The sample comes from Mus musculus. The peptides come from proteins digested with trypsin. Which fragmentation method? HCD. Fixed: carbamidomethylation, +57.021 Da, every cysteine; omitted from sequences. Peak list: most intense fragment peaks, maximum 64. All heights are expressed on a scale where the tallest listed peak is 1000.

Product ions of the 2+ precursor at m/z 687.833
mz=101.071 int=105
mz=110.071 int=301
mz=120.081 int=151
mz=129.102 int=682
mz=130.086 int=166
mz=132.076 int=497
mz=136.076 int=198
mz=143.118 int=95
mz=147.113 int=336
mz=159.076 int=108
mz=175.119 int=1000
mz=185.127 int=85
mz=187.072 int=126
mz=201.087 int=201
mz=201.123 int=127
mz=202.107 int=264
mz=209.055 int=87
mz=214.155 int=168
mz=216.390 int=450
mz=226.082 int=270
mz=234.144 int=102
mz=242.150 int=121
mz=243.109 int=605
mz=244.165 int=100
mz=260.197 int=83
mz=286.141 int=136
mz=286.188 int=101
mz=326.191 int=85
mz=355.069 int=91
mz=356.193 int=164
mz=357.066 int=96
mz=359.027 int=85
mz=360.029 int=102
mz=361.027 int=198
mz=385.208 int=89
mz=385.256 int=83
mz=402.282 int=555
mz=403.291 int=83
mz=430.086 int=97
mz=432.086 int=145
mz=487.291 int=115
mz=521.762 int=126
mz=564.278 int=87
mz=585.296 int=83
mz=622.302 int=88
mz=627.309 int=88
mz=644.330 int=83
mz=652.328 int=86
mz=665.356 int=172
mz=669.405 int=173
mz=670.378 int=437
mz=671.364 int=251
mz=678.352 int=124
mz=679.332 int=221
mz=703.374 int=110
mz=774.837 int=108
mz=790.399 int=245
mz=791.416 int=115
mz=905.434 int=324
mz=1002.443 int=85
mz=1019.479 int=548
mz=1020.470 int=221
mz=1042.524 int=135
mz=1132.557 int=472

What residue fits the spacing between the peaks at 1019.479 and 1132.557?
The distance between the peaks is 113.078, which fits the residue mass of leucine or isoleucine (L/I), 113.084.

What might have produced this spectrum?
{"NQLNDSANLTER": "secure"}

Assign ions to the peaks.
101.071: immonium Q | 175.119: y1 | 226.082: b2-NH3 | 243.109: b2 | 356.193: b3 | 622.302: y11-NH3 2+ | 703.374: y6 | 790.399: y7 | 905.434: y8 | 1002.443: y9-NH3 | 1019.479: y9 | 1132.557: y10